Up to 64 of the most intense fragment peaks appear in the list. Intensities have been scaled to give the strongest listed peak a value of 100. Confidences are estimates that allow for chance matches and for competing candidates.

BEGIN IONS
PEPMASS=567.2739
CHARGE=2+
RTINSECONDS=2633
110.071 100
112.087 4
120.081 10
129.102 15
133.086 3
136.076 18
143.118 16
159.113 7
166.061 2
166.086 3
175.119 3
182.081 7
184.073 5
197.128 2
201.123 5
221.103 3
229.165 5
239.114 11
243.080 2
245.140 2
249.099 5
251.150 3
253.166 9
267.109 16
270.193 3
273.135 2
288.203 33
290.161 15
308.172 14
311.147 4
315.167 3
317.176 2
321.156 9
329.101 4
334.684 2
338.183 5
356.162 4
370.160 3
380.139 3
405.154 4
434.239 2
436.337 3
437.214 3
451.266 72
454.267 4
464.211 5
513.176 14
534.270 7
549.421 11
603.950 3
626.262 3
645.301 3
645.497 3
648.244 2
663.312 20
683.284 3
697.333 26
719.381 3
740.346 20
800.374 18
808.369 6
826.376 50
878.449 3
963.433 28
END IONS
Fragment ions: 182.081 = y1+ +Y | 338.183 = y2+ +R | 451.266 = y3+ +I | 697.333 = y5+ +MD | 826.376 = y6+ +E | 963.433 = y7+ +H | 308.172 = b3+ +GLH | 437.214 = b4+ +E | 683.284 = b6+ +MD | 321.156 = y2-NH3+ | 434.239 = y3-NH3+ | 808.369 = y6-H2O+ | 290.161 = b3-H2O+ | 143.118 = a2+ | 239.114 = HE-CO internal | 249.099 = HE-H2O internal | 251.150 = LH internal | 267.109 = HE internal | 270.193 = IR internal | 513.176 = HEMD internal | 110.071 = imm. H | 112.087 = imm. R-NH3 | 136.076 = imm. Y
Candidates: {"GLHEMDIRY": "near certain"}
Modifications: none; Formula: C49H76N14O15S; Calculated monoisotopic mass: 1132.5335 Da; Precursor mass error: -0.2 ppm; Share of listed intensity explained: 63%; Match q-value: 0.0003; Taxon: Homo sapiens; Neutral mass: 1132.533 Da; Residues the ladder does not order: G1-L2, M5-D6

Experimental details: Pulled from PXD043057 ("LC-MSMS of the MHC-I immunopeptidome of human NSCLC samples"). Source species: Homo sapiens. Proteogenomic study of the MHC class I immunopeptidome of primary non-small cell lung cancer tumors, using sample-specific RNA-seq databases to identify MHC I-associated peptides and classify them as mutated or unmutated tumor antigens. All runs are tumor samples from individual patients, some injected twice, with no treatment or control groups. Sample conditions: material: lung tumor tissue; clinical group: non-small cell lung carcinoma; extract: MHC class I immunoprecipitation (W6/32), eluted peptides. The spectra come from peptides that were not subjected to protease digestion. Measured on orbitrap.